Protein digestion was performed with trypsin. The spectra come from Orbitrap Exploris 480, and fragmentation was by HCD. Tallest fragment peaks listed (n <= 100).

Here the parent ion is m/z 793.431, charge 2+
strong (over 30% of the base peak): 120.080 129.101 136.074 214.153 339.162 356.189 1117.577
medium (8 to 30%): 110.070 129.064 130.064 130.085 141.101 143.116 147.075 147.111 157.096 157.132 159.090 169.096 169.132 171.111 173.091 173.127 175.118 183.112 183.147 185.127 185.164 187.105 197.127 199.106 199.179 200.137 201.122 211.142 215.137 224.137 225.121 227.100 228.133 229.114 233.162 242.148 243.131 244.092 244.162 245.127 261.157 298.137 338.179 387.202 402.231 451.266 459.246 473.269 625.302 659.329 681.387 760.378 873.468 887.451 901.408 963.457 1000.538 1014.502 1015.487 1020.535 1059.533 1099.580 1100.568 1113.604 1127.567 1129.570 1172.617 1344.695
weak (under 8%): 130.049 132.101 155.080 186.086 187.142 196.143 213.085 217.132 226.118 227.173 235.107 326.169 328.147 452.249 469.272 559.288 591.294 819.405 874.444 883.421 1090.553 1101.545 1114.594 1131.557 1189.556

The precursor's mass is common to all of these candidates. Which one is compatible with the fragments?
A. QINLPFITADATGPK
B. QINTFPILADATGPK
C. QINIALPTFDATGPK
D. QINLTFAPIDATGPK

The answer is A, QINLPFITADATGPK. The counts of b and y ions that match are 15 for A, 9 for B, 11 for C and 11 for D.

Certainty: 99%
Peak labels: 147.111 -> y1; 244.162 -> y2; 402.231 -> y4; 473.269 -> y5; 659.329 -> y7; 760.378 -> y8; 873.468 -> y9; 1020.535 -> y10; 1117.577 -> y11; 559.288 -> y11 2+; 1344.695 -> y13; 242.148 -> b2; 356.189 -> b3; 469.272 -> b4; 1113.604 -> b10; 129.101 -> y1-H2O; 130.085 -> y1-NH3; 1099.580 -> y11-H2O; 1100.568 -> y11-NH3; 224.137 -> b2-H2O; 225.121 -> b2-NH3; 338.179 -> b3-H2O; 339.162 -> b3-NH3; 451.266 -> b4-H2O; 452.249 -> b4-NH3; 214.153 -> a2; 120.080 -> imm. F